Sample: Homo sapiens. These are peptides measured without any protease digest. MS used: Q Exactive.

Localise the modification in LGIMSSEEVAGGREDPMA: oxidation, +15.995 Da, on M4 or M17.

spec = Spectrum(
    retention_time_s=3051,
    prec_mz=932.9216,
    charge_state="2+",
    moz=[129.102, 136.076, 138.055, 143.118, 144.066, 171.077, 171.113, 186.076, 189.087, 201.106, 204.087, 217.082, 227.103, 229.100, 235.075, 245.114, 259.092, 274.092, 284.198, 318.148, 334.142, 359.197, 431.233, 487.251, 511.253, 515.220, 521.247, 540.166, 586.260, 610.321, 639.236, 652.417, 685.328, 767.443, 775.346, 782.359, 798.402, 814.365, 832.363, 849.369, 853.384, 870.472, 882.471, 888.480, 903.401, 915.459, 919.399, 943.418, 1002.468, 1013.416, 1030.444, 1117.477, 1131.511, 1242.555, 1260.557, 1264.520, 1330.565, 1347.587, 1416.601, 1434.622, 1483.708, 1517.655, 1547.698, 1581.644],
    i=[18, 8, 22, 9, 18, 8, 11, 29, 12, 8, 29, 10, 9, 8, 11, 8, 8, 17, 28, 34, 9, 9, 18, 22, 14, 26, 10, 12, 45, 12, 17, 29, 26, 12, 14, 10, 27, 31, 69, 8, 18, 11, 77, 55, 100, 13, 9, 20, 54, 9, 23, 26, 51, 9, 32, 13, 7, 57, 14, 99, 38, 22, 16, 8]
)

Modification at M4 explains y8 at 832.363, y9 at 903.401 and y14 at 1434.622; modification at M17 does not. The modification is on M4: LGIM[Oxidation]SSEEVAGGREDPMA.

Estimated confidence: almost certain, 99%
Peak identities:
- 903.401: y9
- 1434.622: y14
- 832.363: y8
- 1347.587: y13
- 1002.468: y10
- 1131.511: y11
- 1483.708: b15-64
- 318.148: y3
- 1260.557: y12
- 284.198: b3
- 1517.655: y15-64
- 431.233: b4
- 1547.698: b15
- 1416.601: y14-18
- 775.346: y7
- 189.087: internal SE-28
- 235.075: internal M[Oxidation]S
- 171.113: b2
- 217.082: internal SE
- 143.118: a2
- 1242.555: y12-18
- 229.100: internal PM
- 201.106: internal PM-28
- 259.092: internal EE
- 1581.644: y15
- 1330.565: y13-17